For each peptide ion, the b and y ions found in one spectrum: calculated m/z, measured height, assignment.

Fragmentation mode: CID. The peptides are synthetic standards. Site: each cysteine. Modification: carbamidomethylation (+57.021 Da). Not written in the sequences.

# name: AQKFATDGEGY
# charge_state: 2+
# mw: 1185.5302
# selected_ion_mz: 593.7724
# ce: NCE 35
Peak;Ion m/z;Relative intensity;Annotation
1;182.081;151;y(1)
2;200.103;256;b(2)
3;239.103;534;y(2)
4;328.198;163;b(3)
5;368.145;46;y(3)
6;425.167;232;y(4)
7;475.266;372;b(4)
8;494.225;360;y(9)++
9;503.235;418;b(10)++
10;540.194;372;y(5)
11;546.303;883;b(5)
12;558.254;139;y(10)++
13;641.241;918;y(6)
14;647.351;430;b(6)
15;712.278;290;y(7)
16;762.378;465;b(7)
17;819.400;93;b(8)
18;859.347;883;y(8)
19;948.442;883;b(9)
20;987.442;999;y(9)
21;1005.464;325;b(10)
END

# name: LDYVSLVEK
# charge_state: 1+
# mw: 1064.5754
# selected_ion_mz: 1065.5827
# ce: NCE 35
Peak;Ion m/z;Relative intensity;Annotation
1;375.224;70;y(3)
2;392.182;50;b(3)
3;488.308;130;y(4)
4;491.250;70;b(4)
5;575.340;410;y(5)
6;578.282;130;b(5)
7;674.408;30;y(6)
8;691.366;260;b(6)
9;790.435;170;b(7)
10;837.472;999;y(7)
11;919.477;60;b(8)
12;952.499;10;y(8)
END

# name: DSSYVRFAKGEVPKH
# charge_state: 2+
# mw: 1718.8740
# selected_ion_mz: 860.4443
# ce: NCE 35
Peak;Ion m/z;Relative intensity;Annotation
1;381.224;130;y(3)
2;480.293;50;y(4)
3;584.833;80;y(10)++
4;666.357;70;y(6)
5;670.336;20;b(12)++
6;708.331;30;b(6)
7;715.899;20;y(12)++
8;718.862;30;b(13)++
9;759.415;40;y(13)++
10;782.910;999;b(14)++
11;794.452;50;y(7)
12;802.931;400;y(14)++
13;926.437;50;b(8)
14;1012.557;30;y(9)
15;1054.532;120;b(9)
16;1111.553;20;b(10)
17;1240.596;200;b(11)
18;1339.664;719;b(12)
19;1564.812;130;b(14)
END

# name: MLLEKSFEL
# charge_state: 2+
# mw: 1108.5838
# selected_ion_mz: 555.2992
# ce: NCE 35
Peak;Ion m/z;Relative intensity;Annotation
1;245.132;340;b(2)
2;261.145;30;y(2)
3;358.216;120;b(3)
4;408.213;20;y(3)
5;433.237;100;y(7)++
6;487.258;90;b(4)
7;489.752;300;b(8)++
8;495.245;30;y(4)
9;615.353;30;b(5)
10;623.340;130;y(5)
11;702.385;30;b(6)
12;752.383;330;y(6)
13;849.454;90;b(7)
14;865.467;999;y(7)
15;978.551;340;y(8)
END

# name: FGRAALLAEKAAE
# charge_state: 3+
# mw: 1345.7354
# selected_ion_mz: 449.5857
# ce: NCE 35
Peak;Ion m/z;Relative intensity;Annotation
1;148.060;50;y(1)
2;219.098;20;y(2)
3;308.682;90;b(6)++
4;309.658;290;y(6)++
5;361.198;40;b(3)
6;365.224;679;b(7)++
7;366.200;460;y(7)++
8;400.742;280;b(8)++
9;418.230;110;y(4)
10;422.742;20;y(8)++
11;432.235;40;b(4)
12;465.264;40;b(9)++
13;503.272;60;b(5)
14;529.311;60;b(10)++
15;547.272;519;y(5)
16;564.830;60;b(11)++
17;571.830;20;y(11)++
18;600.348;320;b(12)++
19;616.357;450;b(6)
20;618.309;999;y(6)
21;729.441;210;b(7)
22;731.393;120;y(7)
23;800.478;20;b(8)
24;929.520;10;b(9)
END